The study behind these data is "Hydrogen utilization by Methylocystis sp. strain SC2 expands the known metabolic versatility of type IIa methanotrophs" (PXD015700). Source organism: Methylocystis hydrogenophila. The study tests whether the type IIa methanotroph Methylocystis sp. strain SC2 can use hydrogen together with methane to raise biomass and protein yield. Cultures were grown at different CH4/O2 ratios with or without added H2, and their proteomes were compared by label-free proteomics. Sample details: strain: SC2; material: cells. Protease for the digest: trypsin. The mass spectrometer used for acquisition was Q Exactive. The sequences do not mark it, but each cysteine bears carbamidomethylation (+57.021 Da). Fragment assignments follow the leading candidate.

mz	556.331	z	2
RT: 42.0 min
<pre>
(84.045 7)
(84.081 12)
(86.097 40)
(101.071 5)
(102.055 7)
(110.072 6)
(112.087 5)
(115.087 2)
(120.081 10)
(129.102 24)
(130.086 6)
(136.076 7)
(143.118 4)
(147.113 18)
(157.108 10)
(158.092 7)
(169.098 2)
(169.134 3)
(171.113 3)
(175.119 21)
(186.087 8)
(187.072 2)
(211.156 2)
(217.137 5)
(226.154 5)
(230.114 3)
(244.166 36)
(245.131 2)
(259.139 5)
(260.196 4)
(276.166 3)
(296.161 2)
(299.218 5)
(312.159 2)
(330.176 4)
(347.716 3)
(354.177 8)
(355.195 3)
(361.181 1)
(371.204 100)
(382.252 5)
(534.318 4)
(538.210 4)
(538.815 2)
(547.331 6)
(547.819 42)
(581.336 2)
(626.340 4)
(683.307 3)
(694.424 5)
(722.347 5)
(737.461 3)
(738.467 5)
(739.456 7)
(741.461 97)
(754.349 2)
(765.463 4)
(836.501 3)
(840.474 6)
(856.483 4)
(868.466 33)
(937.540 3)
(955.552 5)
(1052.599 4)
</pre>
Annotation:
y1	175.12
y2	276.17
y7	741.46
y8	856.48
y9	955.55
b3	371.20
b5	581.34
b6	694.42
b6++	347.72
b7	765.46
b8	836.50
b9	937.54
y1-H2O	157.11
y1-NH3	158.09
y2-NH3	259.14
y3-NH3	330.18
b3-NH3	354.18
a7	737.46
p-H2O++	547.33
p-NH3++	547.82
L/I immonium	86.10
R-NH3 immonium	112.09
Peptide: RVDPLLAATR
Confidence in the match: almost certain
Formula: C48H86N16O14 | Theoretical neutral mass: 1110.6509 Da | Explained intensity: 58% | Stretches of unproven order: P4-L5